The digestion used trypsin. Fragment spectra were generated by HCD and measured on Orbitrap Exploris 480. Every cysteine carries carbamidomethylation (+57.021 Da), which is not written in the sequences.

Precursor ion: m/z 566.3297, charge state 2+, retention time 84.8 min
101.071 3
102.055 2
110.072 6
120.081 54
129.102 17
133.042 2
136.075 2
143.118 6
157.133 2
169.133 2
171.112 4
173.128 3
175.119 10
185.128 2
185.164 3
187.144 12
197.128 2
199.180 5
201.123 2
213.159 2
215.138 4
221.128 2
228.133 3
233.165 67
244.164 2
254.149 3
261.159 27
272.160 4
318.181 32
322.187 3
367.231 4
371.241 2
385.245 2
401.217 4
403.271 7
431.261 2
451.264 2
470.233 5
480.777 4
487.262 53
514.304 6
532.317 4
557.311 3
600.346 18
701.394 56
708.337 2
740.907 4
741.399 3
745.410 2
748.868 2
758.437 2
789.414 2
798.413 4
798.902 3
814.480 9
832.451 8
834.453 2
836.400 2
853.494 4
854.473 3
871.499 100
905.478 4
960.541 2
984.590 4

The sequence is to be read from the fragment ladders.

In neutral form, the 2+ precursor at m/z 566.3297 has a mass of 1130.645 Da.

y series, reading in from the C-terminus, initial value water plus a proton (19.018):
y1 175.119: +156.101 = R
y? 487.262: +312.143 = residues left unassigned
y? 600.346: +113.084 = L/I
y? 701.394: +101.048 = T
y? 814.480: +113.086 = L/I
y? 871.499: +57.019 = G
y? 984.590: +113.091 = L/I
From the final y ion to the full peptide (MH+): 147.06 = F

Beginning at a proton (1.007), read the b ions from the N-terminus:
b2 261.159: +260.152 = a gap (could be F + L/I, in either order)
b3 318.181: +57.022 = G
b4 431.261: +113.080 = L/I
b5 532.317: +101.056 = T

From these steps alone: FLGLTL<312.143>R. Each L may be isoleucine.

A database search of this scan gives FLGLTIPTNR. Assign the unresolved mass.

PTN accounts for the 312.143 gap (calc. 312.143).
The peptide's calculated mass is 1130.645 Da.

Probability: 0.99
Labelled peaks: 175.119 (y1); 487.262 (y4); 600.346 (y5); 701.394 (y6); 814.480 (y7); 871.499 (y8); 984.590 (y9); 261.159 (b2); 318.181 (b3); 431.261 (b4); 532.317 (b5); 470.233 (y4-NH3); 853.494 (y8-H2O); 854.473 (y8-NH3); 514.304 (b5-H2O); 233.165 (a2); 403.271 (a4); 143.118 (internal LG-CO); 171.112 (internal LG); 187.144 (internal LT-CO); 197.128 (internal LT-H2O); 215.138 (internal LT); 254.149 (internal GLT-H2O); 272.160 (internal GLT); 385.245 (internal LGLT); 120.081 (imm(F))